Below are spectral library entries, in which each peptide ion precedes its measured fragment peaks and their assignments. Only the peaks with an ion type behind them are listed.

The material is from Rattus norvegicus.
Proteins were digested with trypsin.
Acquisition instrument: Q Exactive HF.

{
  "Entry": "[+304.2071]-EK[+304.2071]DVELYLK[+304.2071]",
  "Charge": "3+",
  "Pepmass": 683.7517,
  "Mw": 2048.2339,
  "data": [[305.2144,10.44,"tag ion"],[451.3199,36.06,"y1"],[564.4041,24.57,"y2"],[727.4676,26.72,"y3"],[840.5515,16.70,"y4"],[969.5944,12.30,"y5"],[981.5864,43.64,"b3"],[1068.6630,12.89,"y6"],[1080.6554,14.92,"b4"],[1166.6613,14.63,"y7-NH3"],[1209.6973,55.58,"b5"],[1322.7809,42.29,"b6"],[1485.8448,38.78,"b7"],[1598.9229,14.79,"b8"],[2049.2417,100.00,"p"]]
}
Estimated confidence: 99%

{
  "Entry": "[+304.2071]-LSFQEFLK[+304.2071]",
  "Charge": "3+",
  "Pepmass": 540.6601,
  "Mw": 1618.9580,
  "data": [[120.0807,100.00,"immonium F"],[258.1079,4.33,"internal-QE"],[276.1341,3.30,"internal-FQ"],[305.2144,10.25,"tag ion"],[390.3036,4.07,"a1"],[418.2984,23.86,"b1"],[451.3197,68.60,"y1"],[487.3201,18.35,"b2-H2O"],[505.3303,42.48,"b2"],[564.4038,38.92,"y2"],[624.4039,8.04,"a3"],[634.3881,11.29,"b3-H2O"],[652.3987,31.27,"b3"],[711.4725,15.37,"y3"],[752.4625,3.80,"a4"],[762.4465,4.70,"b4-H2O"],[780.4571,25.32,"b4"],[840.5142,6.18,"y4"],[881.5054,6.27,"a5"],[892.4725,3.59,"b5-NH3"],[909.4995,38.13,"b5"],[1056.5684,3.50,"b6"]]
}
Estimated confidence: 99%

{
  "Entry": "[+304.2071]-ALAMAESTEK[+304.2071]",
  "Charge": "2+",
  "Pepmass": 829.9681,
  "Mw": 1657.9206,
  "data": [[305.2145,17.69,"tag ion"],[348.2567,7.92,"a1"],[376.2516,29.10,"b1"],[451.3200,31.10,"y1"],[489.3358,22.27,"b2"],[560.3729,27.95,"b3"],[580.3624,8.31,"y2"],[681.4105,9.66,"y3"],[691.4138,22.84,"b4"],[762.4507,17.64,"b5"],[768.4425,20.87,"y4"],[891.4930,20.68,"b6"],[897.4853,11.49,"y5"],[968.5223,15.84,"y6"],[978.5253,8.39,"b7"],[1061.5634,5.45,"b8-H2O"],[1099.5631,14.38,"y7"],[1170.6003,13.65,"y8"],[1208.6165,8.00,"b9"],[1283.6847,10.31,"y9"],[1658.9290,100.00,"p"]]
}
Estimated confidence: 99%